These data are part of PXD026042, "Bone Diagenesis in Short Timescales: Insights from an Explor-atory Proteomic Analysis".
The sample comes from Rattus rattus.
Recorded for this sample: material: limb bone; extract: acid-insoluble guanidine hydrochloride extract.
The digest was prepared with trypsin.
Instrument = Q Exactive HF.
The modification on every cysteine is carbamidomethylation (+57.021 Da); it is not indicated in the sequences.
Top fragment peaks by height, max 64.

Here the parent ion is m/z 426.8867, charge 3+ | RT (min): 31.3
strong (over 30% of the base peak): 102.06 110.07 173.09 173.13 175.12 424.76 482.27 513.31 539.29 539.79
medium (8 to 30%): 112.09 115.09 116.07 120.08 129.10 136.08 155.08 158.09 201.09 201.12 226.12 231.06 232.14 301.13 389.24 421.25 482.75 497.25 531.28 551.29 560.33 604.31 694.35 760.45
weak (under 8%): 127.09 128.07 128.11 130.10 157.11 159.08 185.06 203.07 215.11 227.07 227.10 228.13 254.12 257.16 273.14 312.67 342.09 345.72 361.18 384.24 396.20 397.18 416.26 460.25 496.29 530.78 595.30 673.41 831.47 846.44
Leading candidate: AEDDASLRFVR (99%)
Error: +1.4 ppm
Bond coverage: 8 of 10
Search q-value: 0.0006
Protein: Deoxyuridine 5'-triphosphate nucleotidohydrolase (Dut, P70583)
Location: 61-71
Measured neutral mass: 1277.638 Da
Fragment ions: immonium E (102.06), immonium R-NH3 (112.09), immonium F (120.08), y1-H2O (157.11), y1-NH3 (158.09), a2 (173.09), y1 (175.12), b2 (201.09), y2-NH3 (257.16), y5 2+ (345.72), y6 2+ (389.24), y3 (421.25), y7 2+ (424.76), y8 2+ (482.27), y9-H2O 2+ (530.78), y9 2+ (539.79), y4-NH3 (560.33), y10-H2O 2+ (595.30), y10 2+ (604.31), y5-NH3 (673.41), y6-NH3 (760.45)